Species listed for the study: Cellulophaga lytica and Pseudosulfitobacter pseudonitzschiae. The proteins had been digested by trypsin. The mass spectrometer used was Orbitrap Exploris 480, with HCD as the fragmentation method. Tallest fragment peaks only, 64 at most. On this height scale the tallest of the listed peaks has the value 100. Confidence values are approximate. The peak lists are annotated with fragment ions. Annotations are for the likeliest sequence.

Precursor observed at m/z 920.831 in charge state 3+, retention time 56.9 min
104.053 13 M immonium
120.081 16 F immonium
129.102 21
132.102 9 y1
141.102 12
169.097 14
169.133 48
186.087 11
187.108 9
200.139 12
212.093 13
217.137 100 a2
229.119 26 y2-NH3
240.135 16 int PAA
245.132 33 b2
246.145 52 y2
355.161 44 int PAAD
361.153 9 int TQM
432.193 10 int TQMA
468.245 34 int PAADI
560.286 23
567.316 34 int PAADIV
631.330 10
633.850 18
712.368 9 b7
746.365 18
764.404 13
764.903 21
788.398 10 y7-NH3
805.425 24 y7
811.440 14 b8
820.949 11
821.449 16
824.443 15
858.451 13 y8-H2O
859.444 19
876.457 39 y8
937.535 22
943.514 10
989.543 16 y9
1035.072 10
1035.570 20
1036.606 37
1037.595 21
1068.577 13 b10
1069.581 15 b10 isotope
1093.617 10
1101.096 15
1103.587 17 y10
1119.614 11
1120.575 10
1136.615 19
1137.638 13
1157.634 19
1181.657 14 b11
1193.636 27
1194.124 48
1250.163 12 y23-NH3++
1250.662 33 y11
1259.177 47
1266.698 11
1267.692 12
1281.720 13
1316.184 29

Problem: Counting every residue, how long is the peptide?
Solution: 25 amino acid residues.

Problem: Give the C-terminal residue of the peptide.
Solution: Leucine or isoleucine [L/I].

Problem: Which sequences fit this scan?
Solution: {"IMPAADIVKEIVTEFNLAKTQMANL": "confident, 99%"}

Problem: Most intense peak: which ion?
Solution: The signal at m/z 217.137 corresponds to a2, namely the first 2 residues (IM), charge 1+, minus CO.

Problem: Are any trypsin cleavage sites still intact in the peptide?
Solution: 2, C-terminal to K9 and K19.

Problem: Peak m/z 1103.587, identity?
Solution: What appears at m/z 1103.587 is y10, namely the last 10 residues (NLAKTQMANL), charge 1+.